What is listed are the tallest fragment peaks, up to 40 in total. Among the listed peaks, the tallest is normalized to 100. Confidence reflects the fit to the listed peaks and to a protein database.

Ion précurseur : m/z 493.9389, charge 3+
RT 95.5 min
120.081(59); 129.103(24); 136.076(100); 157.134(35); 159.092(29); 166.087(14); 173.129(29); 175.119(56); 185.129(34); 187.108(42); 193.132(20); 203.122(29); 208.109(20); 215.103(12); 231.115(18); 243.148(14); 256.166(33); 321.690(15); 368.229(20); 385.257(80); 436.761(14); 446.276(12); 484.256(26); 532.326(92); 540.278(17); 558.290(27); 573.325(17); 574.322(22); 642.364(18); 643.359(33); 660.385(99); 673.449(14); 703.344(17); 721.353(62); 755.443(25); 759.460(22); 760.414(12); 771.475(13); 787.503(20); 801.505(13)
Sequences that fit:
1. NKVDTYVQFPLR (prob. 99%)
Mods: none
Formula: C68H106N18O19
Precursor mass error: +4.5 ppm
Backbone bonds with an ion: 7 of 11
Source protein: Ubiquitin carboxyl-terminal hydrolase 3 (Usp3, Q91W36)
Measured neutral mass: 1478.795 Da
Residues the ladder does not order: N1-K2, V3-T5, P10-L11
What each peak is: 175.119 (y(1)); 385.257 (y(3)); 193.132 (y(3)++); 532.326 (y(4)); 660.385 (y(5)); 759.460 (y(6)); 243.148 (b(2)); 558.290 (b(5)); 721.353 (b(6)); 368.229 (y(3)-NH3); 643.359 (y(5)-NH3); 540.278 (b(5)-H2O); 703.344 (b(6)-H2O); 187.108 (internal-VD-CO); 215.103 (internal-VD); 120.081 (Imm-F); 136.076 (Imm-Y)

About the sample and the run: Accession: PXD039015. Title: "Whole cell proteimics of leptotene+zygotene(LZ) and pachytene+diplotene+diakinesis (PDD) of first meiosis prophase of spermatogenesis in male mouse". The sample derives from Mus musculus. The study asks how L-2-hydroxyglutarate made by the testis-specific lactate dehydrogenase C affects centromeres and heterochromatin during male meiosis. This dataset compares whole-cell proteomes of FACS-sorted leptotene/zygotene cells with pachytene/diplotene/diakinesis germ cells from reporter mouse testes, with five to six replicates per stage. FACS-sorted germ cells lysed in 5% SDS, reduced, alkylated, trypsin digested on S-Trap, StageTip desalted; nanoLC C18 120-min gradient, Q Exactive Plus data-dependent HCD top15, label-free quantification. The protein sample was treated with trypsin for digestion. Note that the data were acquired on Q Exactive Plus with HCD fragmentation.